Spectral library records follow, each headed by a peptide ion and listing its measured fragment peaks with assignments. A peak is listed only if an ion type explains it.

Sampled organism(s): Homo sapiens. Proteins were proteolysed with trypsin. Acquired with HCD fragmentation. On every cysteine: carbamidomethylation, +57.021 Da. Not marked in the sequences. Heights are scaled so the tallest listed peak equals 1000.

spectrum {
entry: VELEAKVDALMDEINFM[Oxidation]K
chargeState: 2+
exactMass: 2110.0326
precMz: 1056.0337
No., m/z, 相対強度, 帰属
1, 120.0815, 298, imm F
2, 129.1031, 614, y1-H2O
3, 130.0875, 169, y1-NH3
4, 147.1138, 248, y1
5, 200.1406, 239, int. AK
6, 201.1245, 262, a2
7, 229.1191, 713, b2
8, 230.1510, 124, y2-CH4SO
9, 243.1342, 254, int. EL
10, 294.1496, 338, y2
11, 314.1722, 162, int. LEA
12, 342.2037, 270, b3
13, 441.2191, 266, y3
14, 443.2180, 125, int. ELEA
15, 471.2495, 270, b4
16, 542.2844, 285, b5
17, 555.2614, 270, y4
18, 668.3523, 162, y5
19, 670.3785, 144, b6
20, 769.4492, 406, b7
21, 797.3871, 159, y6
22, 820.9078, 140, y14++
23, 941.9728, 157, y16++
24, 955.5139, 141, b9
25, 1024.0321, 1000, precursor-CH4SO++
26, 1043.4629, 219, y8
27, 1068.5962, 138, b10
28, 1342.6011, 324, y11
29, 1377.6829, 208, y12-CH4SO
30, 1441.6765, 330, y12
}
Assignment confidence: 0.99